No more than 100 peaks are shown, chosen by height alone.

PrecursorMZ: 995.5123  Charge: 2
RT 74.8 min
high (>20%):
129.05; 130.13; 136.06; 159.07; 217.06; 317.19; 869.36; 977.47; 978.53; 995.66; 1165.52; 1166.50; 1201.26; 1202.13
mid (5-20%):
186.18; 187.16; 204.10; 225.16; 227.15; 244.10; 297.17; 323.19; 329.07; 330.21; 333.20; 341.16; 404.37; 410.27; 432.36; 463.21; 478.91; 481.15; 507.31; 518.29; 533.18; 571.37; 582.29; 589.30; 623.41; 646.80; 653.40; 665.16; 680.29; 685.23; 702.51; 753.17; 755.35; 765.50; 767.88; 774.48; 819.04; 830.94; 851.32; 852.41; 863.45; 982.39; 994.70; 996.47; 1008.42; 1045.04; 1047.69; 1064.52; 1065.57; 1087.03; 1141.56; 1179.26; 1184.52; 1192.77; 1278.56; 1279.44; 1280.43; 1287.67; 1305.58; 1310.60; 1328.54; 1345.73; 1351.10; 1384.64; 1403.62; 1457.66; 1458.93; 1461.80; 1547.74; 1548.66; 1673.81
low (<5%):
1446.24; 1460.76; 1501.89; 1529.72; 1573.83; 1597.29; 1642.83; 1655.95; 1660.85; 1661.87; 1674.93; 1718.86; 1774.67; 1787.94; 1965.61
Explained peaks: 204.10 = y2 +GK, 317.19 = y3 +I, 432.36 = y4 +D, 533.18 = y5 +T, 680.29 = y6 +F, 1008.42 = y9 +QSI, 1345.73 = y12 +SHI, 1460.76 = y13 +D, 1547.74 = y14 +S, 774.48 = y14++, 1660.85 = y15 +I, 830.94 = y15++, 217.06 = b2 +SE, 330.21 = b3 +I, 869.36 = b8, 982.39 = b9 +I, 1310.60 = b12 +QSI, 1457.66 = b13 +F, 1673.81 = b15 +TD, 129.05 = y1-H2O, 186.18 = y2-H2O, 863.45 = y8-NH3, 1529.72 = y14-H2O, 765.50 = y14-H2O++, 1642.83 = y15-H2O, 851.32 = b8-H2O, 1655.95 = b15-H2O, 1548.66 = y14 M+1, 1661.87 = y15 M+1, 1674.93 = b15 M+1
First choice: SEIISDSHIQSIFTDIGK (confidence 99%)
Modified residues: none | Precursor mass error: +2.3 ppm | Bond coverage: 12 of 17 | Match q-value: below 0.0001 | Neutral mass: 1989.010 Da | Stretches of unproven order: S1-E2, S7-H8, Q10-I12, G17-K18

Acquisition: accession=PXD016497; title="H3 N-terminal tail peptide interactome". The biological material was derived from Xenopus laevis. The sample: material: egg extract; extract: biotinylated H3.3 N-terminal tail peptide pull-down, streptavidin beads. Protease: trypsin. Setup: Orbitrap Fusion, HCD. Fragment masses are of low resolution, good to about 0.5 m/z.